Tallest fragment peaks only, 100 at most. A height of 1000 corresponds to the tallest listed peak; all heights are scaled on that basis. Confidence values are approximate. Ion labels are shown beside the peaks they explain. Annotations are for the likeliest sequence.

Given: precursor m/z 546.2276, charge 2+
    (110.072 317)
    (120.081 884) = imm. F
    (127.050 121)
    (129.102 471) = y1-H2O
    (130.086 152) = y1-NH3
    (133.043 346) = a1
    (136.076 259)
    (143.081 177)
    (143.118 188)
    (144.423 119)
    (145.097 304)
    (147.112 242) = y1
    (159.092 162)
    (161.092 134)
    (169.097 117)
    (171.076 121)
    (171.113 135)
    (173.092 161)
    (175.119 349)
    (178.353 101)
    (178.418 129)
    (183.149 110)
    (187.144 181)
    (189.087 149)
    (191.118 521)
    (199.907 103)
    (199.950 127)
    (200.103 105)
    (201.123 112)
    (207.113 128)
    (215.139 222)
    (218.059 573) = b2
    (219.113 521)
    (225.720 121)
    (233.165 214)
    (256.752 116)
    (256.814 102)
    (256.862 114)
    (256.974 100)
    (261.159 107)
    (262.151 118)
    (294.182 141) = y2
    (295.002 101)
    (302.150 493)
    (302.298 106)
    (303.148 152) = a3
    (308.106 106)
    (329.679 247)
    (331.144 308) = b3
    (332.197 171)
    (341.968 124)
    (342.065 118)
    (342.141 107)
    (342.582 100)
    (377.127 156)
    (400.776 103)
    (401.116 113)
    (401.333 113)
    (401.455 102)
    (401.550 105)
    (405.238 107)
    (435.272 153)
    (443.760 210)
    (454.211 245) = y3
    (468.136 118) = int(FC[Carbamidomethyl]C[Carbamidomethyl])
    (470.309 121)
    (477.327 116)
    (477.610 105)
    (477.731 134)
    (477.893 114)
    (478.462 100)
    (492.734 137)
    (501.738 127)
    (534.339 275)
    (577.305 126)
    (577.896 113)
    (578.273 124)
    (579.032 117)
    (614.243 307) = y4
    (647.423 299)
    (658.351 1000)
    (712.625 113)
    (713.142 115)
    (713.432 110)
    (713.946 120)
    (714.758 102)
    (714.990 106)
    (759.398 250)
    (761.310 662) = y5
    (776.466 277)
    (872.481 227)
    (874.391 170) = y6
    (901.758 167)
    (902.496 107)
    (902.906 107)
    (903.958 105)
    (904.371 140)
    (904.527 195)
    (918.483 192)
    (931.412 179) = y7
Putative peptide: C[Carbamidomethyl]GIFC[Carbamidomethyl]C[Carbamidomethyl]FK 99%
Modified residues: carbamidomethylation on C1, carbamidomethylation on C5 and carbamidomethylation on C6
Elemental formula: C47H70N12O12S3
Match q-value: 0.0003
Neutral mass: 1090.441 Da
Residues whose order the peaks leave open: none

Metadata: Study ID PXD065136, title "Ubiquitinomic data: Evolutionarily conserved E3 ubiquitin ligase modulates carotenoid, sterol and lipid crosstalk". The sample material stems from Phaffia rhodozyma. Experimental condition: strain: CBS 6938; material: cells; time: 12 h culture; extract: K-ε-GG ubiquitin remnant peptide enrichment. Proteolysis was carried out with trypsin. Acquisition: HCD on Q Exactive HF-X.